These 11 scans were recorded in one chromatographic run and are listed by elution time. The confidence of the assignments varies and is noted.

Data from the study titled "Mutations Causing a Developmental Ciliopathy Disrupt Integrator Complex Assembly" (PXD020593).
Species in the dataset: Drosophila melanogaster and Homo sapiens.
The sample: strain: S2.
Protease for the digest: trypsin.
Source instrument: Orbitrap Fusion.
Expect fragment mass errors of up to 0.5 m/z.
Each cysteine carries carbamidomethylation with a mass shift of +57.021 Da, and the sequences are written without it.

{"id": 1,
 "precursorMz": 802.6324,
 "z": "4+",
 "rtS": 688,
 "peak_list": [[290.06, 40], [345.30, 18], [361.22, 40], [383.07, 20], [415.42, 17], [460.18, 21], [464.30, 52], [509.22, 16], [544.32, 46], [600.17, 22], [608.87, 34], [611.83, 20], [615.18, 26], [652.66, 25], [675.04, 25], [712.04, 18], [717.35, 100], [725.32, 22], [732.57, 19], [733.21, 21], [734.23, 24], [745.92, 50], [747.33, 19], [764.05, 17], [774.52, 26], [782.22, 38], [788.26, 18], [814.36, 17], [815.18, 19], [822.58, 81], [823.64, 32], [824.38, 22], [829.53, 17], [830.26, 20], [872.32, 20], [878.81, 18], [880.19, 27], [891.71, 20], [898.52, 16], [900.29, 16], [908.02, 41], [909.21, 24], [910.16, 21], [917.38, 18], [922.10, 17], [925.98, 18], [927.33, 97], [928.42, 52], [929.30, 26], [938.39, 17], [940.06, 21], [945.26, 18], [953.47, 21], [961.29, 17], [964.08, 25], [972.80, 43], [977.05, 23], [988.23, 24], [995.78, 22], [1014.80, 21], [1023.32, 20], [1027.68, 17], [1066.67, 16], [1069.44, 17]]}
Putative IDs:
1. KSVDESSPSANNSQQQQQHSIPGSAAGSPQR (90%)
Elemental formula: C128H207N45O52; Error: +2.1 ppm
Ion assignments:
544.32  y5
615.18  y6
927.33  y10
464.30  y10(2+)
733.21  b7
917.38  b9
988.23  b10
608.87  b12(2+)
972.80  b18(2+)
383.07  y3-NH3
830.26  y9 or b8
908.02  b27(3+) or b17(2+)
928.42  y10 13C

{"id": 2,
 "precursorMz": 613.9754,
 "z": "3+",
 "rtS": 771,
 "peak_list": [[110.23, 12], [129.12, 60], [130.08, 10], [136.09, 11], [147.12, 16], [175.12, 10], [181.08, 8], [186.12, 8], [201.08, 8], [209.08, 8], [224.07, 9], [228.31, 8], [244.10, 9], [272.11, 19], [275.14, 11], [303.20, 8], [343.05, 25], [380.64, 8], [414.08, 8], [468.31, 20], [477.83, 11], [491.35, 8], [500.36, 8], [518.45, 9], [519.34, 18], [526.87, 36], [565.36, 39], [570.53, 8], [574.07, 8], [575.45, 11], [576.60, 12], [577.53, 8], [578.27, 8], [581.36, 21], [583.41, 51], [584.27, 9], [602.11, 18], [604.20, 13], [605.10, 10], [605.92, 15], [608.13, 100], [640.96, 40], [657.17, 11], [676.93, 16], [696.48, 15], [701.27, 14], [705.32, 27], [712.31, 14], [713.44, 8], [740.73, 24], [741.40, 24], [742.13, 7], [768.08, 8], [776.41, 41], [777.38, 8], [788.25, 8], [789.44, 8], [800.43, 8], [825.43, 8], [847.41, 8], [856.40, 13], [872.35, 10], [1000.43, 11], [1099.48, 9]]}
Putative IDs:
1. QCAAEDIPAVNRPDRK (99%)
Elemental formula: C75H126N26O26S; Error: -0.7 ppm
Ion assignments:
147.12  y1
303.20  y2
526.87  y9(2+)
583.41  y10(2+)
640.96  y11(2+)
705.32  y12(2+)
776.41  y14(2+)
856.40  y15(2+)
788.25  b7
712.31  b13(2+)
565.36  b15(3+)
129.12  y1-H2O
696.48  y12-H2O(2+)
272.11  b2-NH3
343.05  b3-NH3
414.08  b4-NH3
657.17  b6-H2O
519.34  b10-H2O(2+)
608.13  prec-H2O(3+)

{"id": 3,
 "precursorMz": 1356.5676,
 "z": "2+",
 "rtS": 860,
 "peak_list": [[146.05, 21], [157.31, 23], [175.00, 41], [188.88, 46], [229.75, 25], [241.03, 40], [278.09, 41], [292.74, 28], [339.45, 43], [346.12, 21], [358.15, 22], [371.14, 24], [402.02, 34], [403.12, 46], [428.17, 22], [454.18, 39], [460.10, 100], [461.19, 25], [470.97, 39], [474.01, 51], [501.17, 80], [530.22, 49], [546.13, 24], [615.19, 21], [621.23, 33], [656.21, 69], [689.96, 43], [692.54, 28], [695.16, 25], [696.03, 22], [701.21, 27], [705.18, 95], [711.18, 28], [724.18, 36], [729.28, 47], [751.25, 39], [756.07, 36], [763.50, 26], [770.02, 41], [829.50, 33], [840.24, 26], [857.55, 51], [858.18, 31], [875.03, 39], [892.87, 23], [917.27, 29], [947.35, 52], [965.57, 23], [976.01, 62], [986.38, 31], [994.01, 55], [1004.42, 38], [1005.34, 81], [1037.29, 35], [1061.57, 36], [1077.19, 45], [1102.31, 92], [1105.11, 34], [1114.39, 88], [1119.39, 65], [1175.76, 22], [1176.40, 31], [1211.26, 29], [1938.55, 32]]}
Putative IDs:
1. GNQGGGQGFAGNNYNTGGGGQGGNMGGGNR (90%)
Elemental formula: C105H158N42O42S; Error: -1.2 ppm
Ion assignments:
175.00  y1
346.12  y3
403.12  y4
460.10  y5
705.18  y7
947.35  y10
1004.42  y11
470.97  b6
656.21  b8
986.38  y11-H2O
454.18  b6-NH3
461.19  y5 13C

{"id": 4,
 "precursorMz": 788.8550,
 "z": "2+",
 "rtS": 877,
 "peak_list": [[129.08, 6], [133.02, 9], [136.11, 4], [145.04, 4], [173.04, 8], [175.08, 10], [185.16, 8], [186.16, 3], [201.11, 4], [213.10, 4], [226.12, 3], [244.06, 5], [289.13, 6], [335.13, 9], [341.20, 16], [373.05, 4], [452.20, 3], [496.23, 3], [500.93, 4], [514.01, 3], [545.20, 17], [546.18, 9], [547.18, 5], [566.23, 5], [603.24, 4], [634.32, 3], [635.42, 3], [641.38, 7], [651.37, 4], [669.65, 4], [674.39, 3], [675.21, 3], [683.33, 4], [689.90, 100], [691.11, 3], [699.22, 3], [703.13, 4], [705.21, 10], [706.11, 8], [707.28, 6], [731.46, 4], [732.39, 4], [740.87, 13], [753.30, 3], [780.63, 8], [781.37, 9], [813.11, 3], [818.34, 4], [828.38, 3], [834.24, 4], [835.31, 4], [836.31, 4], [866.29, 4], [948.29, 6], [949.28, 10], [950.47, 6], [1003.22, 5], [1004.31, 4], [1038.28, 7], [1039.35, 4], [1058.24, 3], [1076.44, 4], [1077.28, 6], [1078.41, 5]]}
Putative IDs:
1. VLCQQNECPICR (99%)
Elemental formula: C62H105N21O21S3; Error: -0.1 ppm
Ion assignments:
175.08  y1
335.13  y2
545.20  y4
705.21  y5
834.24  y6
948.29  y7
1076.44  y8
213.10  b2
373.05  b3
185.16  a2

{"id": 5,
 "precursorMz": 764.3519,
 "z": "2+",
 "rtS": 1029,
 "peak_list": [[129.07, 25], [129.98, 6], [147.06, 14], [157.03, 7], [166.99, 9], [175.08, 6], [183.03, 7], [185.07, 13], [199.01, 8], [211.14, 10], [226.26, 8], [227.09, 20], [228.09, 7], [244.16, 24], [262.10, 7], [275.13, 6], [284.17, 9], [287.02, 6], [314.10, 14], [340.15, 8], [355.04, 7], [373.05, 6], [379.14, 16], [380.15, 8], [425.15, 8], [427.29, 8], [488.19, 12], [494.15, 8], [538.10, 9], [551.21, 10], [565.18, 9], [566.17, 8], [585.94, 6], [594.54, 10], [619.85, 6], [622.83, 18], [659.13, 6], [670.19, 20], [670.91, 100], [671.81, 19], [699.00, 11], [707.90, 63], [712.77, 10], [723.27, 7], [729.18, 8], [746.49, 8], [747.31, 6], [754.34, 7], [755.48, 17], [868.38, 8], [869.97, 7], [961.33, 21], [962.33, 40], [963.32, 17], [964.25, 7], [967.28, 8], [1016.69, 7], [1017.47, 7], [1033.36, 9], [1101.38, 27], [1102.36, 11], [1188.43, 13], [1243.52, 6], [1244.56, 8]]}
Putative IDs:
1. IPESPCDQIDEPK (99%)
Elemental formula: C64H102N16O25S; Error: -2.0 ppm
Ion assignments:
147.06  y1
244.16  y2
373.05  y3
488.19  y4
1101.38  y9
551.21  y9(2+)
1188.43  y10
707.90  y12(2+)
211.14  b2
340.15  b3
427.29  b4
129.07  y1-H2O
226.26  y2-H2O
227.09  y2-NH3
699.00  y12-H2O(2+)
183.03  a2
755.48  prec-H2O(2+)
1102.36  y9 13C

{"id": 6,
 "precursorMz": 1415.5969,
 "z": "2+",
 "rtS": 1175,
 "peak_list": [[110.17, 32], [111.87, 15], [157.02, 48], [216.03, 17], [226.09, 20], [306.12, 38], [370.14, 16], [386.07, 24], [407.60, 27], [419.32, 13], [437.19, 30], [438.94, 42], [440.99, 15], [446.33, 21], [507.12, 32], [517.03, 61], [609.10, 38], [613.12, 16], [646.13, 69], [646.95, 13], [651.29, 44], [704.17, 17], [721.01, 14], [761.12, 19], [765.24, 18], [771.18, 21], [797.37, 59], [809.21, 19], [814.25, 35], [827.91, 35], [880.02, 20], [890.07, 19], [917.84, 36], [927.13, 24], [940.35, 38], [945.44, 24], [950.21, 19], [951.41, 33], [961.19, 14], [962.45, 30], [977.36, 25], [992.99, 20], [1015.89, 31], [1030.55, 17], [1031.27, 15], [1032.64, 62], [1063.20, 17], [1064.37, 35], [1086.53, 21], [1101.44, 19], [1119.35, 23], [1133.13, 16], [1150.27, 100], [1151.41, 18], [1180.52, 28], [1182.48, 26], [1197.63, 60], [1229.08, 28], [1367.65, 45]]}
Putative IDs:
1. IVHSVDYYNHCEYPYEDEMPNR (90%)
Elemental formula: C124H172N32O41S2; Error: -0.2 ppm
Ion assignments:
386.07  y3
517.03  y4
646.13  y5
761.12  y6
890.07  y7
1150.27  y9
927.13  y14(2+)
1197.63  y18(2+)
437.19  b4
651.29  b6
814.25  b7
977.36  b8
157.02  y1-H2O
110.17  Imm-H
646.95  y5 13C
1151.41  y9 13C

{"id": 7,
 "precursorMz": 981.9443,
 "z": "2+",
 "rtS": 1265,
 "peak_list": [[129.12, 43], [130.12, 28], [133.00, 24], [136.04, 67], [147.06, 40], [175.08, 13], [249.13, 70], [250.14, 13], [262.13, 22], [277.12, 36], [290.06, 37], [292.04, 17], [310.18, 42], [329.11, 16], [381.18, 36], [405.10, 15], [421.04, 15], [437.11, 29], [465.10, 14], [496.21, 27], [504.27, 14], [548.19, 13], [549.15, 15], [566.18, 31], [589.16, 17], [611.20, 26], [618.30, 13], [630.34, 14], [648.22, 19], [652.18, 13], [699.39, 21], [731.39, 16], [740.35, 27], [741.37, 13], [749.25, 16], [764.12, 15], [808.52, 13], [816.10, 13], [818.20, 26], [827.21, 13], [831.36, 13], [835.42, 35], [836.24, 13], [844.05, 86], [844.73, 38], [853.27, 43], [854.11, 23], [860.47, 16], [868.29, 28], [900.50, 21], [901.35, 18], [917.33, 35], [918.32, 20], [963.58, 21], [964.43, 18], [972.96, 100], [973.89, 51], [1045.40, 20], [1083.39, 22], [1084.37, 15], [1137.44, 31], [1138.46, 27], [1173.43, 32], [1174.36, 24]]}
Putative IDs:
1. YICEMEGVKIEDDAYK (99%)
Elemental formula: C85H131N19O30S2; Error: -0.5 ppm
Ion assignments:
147.06  y1
310.18  y2
381.18  y3
496.21  y4
611.20  y5
740.35  y6
853.27  y7
1137.44  y10
699.39  y12(2+)
844.05  y14(2+)
900.50  y15(2+)
277.12  b2
437.11  b3
566.18  b4
129.12  y1-H2O
292.04  y2-H2O
548.19  b4-H2O
249.13  a2
972.96  prec-H2O(2+)
741.37  y6 13C
854.11  y7 13C
1138.46  y10 13C

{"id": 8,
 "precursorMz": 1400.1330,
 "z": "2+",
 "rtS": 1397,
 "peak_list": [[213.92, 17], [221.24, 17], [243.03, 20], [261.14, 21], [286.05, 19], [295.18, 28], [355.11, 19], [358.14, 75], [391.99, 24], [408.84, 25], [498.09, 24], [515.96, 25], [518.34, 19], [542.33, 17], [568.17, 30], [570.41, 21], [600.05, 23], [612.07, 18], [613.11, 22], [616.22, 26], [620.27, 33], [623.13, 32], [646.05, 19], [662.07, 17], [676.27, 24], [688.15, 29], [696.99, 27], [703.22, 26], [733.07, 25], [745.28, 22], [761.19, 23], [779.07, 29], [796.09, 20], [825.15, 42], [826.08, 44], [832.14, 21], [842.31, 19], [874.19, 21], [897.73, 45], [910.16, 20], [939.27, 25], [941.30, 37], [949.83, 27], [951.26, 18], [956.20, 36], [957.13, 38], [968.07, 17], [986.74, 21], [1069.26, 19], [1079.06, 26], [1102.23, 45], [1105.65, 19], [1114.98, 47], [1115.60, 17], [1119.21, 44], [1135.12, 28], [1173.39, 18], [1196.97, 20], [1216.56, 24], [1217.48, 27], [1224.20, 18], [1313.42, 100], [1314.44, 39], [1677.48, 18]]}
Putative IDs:
1. GGYGGGSGQGYNNFAVPPPNYQQMPNK (90%)
Elemental formula: C123H175N35O39S; Error: +0.3 ppm
Ion assignments:
261.14  y2
358.14  y3
745.28  y6
1119.21  y9
1216.56  y10
1313.42  y11
391.99  b5
941.30  b11
243.03  y2-H2O
703.22  b9-H2O
761.19  b10-NH3
1314.44  y11 13C

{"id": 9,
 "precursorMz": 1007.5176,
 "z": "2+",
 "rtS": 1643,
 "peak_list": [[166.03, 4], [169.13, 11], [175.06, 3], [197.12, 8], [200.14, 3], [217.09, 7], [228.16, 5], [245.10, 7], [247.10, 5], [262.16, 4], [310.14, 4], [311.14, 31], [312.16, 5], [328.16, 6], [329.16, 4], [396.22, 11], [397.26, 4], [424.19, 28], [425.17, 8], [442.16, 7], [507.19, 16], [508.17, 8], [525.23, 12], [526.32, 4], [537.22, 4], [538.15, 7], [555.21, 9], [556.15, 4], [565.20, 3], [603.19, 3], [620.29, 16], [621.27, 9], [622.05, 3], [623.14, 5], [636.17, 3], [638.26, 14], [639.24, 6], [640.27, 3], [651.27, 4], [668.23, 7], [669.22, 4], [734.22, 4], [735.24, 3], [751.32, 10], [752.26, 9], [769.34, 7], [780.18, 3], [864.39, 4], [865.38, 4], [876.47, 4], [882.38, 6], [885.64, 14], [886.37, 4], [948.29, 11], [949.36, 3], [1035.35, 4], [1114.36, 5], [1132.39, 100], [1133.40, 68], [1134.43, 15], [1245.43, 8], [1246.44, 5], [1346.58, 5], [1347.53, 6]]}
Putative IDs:
1. IMPVNITLPSPAGSASSESR (99%)
Elemental formula: C85H144N24O30S; Error: +0.3 ppm
Ion assignments:
175.06  y1
262.16  y2
565.20  y5
636.17  y6
780.18  y8
948.29  y10
1035.35  y11
1132.39  y12
1245.43  y13
1346.58  y14
885.64  y18(2+)
555.21  b5
668.23  b6
769.34  b7
882.38  b8
1114.36  y12-H2O
537.22  b5-H2O
538.15  b5-NH3
651.27  b6-NH3
751.32  b7-H2O
864.39  b8-H2O
217.09  a2
556.15  b5 13C
669.22  b6 13C
949.36  y10 13C
1133.40  y12 13C
1246.44  y13 13C

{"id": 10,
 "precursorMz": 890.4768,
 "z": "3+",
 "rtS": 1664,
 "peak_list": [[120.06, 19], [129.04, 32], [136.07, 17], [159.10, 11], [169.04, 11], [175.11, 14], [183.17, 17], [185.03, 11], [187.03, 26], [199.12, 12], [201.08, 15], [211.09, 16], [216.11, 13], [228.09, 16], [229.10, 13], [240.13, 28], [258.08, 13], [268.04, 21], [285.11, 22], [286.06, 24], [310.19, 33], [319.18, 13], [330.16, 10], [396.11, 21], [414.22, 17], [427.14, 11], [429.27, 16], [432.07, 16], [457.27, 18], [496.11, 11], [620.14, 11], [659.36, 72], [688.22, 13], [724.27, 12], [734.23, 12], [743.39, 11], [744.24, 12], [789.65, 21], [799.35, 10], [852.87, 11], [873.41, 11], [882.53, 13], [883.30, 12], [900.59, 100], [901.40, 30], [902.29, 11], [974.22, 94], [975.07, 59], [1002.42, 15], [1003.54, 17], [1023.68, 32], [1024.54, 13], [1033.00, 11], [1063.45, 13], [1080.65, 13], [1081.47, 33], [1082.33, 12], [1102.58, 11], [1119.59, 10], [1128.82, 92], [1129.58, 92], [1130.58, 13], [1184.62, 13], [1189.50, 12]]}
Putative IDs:
1. EGVQPLVFPTDLSVDKQQGAAGLTAK (90%)
Elemental formula: C118H193N31O39; Error: +0.5 ppm
Ion assignments:
319.18  y3
432.07  y4
688.22  y8
744.24  y15(2+)
900.59  y18(2+)
974.22  y19(2+)
1023.68  y20(2+)
1128.82  y22(2+)
187.03  b2
286.06  b3
414.22  b4
129.04  y1-H2O
201.08  y2-NH3
169.04  b2-H2O
268.04  b3-H2O
396.11  b4-H2O
159.10  a2
258.08  a3
799.35  b15(2+) or y9-NH3
1119.59  b22(2+) or y22-H2O(2+)
120.06  Imm-F

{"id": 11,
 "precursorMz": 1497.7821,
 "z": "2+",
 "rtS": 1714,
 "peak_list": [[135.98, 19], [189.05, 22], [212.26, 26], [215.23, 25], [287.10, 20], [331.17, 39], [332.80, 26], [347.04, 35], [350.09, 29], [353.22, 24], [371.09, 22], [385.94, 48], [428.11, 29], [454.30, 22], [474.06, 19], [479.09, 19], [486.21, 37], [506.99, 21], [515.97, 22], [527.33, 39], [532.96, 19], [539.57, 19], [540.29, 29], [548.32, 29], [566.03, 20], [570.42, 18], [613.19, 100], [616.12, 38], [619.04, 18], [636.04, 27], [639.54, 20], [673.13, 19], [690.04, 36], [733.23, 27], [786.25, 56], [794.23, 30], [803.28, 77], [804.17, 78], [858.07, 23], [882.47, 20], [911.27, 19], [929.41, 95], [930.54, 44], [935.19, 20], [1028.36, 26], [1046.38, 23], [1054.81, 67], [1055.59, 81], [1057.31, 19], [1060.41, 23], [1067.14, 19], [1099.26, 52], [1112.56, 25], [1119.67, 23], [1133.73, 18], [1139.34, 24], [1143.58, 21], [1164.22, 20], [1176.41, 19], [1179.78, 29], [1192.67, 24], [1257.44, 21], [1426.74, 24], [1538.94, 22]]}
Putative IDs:
1. AM[+15.9949]QASGQIPASVVPDTPQTAVPVVGSTITR (60%)
Ion assignments:
733.23  y7
929.41  y9
1028.36  y10
1099.26  y11
347.04  b3
690.04  b7
803.28  b8
371.09  y3-H2O
911.27  y9-H2O
673.13  b7-NH3
786.25  b8-NH3
1139.34  b12-H2O
930.54  y9 13C